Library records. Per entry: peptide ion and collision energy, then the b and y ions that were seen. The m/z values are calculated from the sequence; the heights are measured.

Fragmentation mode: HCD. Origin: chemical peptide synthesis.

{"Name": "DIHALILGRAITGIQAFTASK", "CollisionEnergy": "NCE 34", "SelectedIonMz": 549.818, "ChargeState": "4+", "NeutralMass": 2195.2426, "msms": [[624.335, 100, "y6+"], [666.393, 96, "b13++"], [437.214, 87, "b4+"], [530.817, 64, "b10++"], [147.113, 62, "y1+"], [366.177, 58, "b3+"], [553.298, 58, "y5+"], [406.230, 53, "y4+"], [752.394, 42, "y7+"], [234.145, 38, "y2+"], [305.182, 36, "y3+"], [229.118, 33, "b2+"], [587.359, 29, "b11++"], [549.658, 27, "y16+++"], [663.382, 27, "b6+"], [637.883, 22, "b12++"], [722.935, 18, "b14++"], [786.965, 18, "b15++"], [1060.626, 13, "b10+"], [776.466, 11, "b7+"], [219.111, 9, "b4++"], [277.153, 9, "y5++"], [495.298, 9, "b9++"], [376.701, 7, "y7++"]]}

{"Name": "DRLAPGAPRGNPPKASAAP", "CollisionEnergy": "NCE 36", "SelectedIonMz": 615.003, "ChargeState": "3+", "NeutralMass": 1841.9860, "msms": [[553.309, 100, "b5+"], [116.071, 37, "y1+"], [714.397, 20, "b14++"], [187.108, 17, "y2+"], [749.916, 17, "b15++"], [601.823, 12, "b12++"], [864.469, 12, "b18++"], [828.950, 10, "b17++"], [456.257, 6, "b4+"], [681.368, 6, "b7+"], [650.349, 5, "b13++"], [496.275, 4, "b10++"], [544.309, 4, "y6+"], [793.432, 4, "b16++"], [272.135, 3, "b2+"], [467.764, 3, "b9++"], [610.331, 3, "b6+"], [341.188, 2, "b7++"], [385.219, 1, "b3+"]]}

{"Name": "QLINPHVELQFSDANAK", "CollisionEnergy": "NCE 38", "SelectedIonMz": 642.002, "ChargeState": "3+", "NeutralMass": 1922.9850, "msms": [[403.230, 100, "y4+"], [605.289, 98, "y6+"], [752.357, 88, "y7+"], [218.150, 67, "y2+"], [147.113, 58, "y1+"], [332.193, 53, "y3+"], [518.257, 50, "y5+"], [242.150, 47, "b2+"], [1122.543, 31, "y10+"], [1221.611, 23, "y11+"], [880.416, 18, "y8+"], [993.500, 18, "y9+"], [679.839, 16, "y12++"], [728.365, 9, "y13++"], [1044.584, 9, "b9+"], [355.234, 7, "b3+"], [931.500, 6, "b8+"], [522.795, 3, "b9++"], [303.148, 2, "y6++"], [898.471, 2, "y16++"]]}

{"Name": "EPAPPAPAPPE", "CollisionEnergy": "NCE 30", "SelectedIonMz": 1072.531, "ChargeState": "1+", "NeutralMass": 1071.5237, "msms": [[342.166, 100, "y3+"], [775.398, 97, "y8+"], [510.256, 23, "y5+"], [731.372, 20, "b8+"], [563.282, 14, "b6+"], [298.140, 10, "b3+"], [245.113, 9, "y2+"], [395.193, 9, "b4+"], [678.346, 7, "y7+"], [227.103, 6, "b2+"]]}

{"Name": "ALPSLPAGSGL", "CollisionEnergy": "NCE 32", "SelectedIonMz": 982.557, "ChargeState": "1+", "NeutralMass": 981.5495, "msms": [[501.267, 100, "y6+"], [798.436, 20, "y9+"], [369.213, 11, "b4+"], [614.351, 9, "y7+"], [333.177, 4, "y4+"], [404.214, 4, "y5+"], [482.297, 4, "b5+"], [282.181, 3, "b3+"], [185.128, 2, "b2+"], [189.123, 2, "y2+"]]}